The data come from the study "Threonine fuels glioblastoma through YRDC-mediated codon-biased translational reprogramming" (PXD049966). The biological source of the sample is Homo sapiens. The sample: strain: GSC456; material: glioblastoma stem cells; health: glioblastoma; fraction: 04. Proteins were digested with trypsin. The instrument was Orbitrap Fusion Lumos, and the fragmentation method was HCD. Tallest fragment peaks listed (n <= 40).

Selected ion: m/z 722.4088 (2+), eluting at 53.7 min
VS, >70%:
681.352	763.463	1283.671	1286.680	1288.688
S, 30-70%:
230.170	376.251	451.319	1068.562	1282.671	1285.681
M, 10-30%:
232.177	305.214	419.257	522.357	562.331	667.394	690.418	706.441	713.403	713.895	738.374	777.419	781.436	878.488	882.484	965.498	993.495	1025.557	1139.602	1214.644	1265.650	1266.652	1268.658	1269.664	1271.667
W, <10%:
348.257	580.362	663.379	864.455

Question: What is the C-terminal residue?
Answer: Lysine (K)

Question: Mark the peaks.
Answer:
mz,ion
451.319,y1
376.251,b1
1068.562,y6
993.495,b6
305.214,cleaved tag
713.403,precursor-H2O^2
713.895,precursor-NH3^2
562.331,b2
882.484,y5
781.436,y4
667.394,y3
777.419,b4
965.498,a6
663.379,b3
348.257,a1
580.362,y2
864.455,b5

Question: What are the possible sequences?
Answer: (+304.21)-AWTNSEK(+304.21)
Posterior probability: 99%
Close rivals: none found

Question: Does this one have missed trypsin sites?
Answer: The peptide contains none.

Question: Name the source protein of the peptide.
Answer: Serpin B8 (SERPINB8, P50452), residues 252 to 258.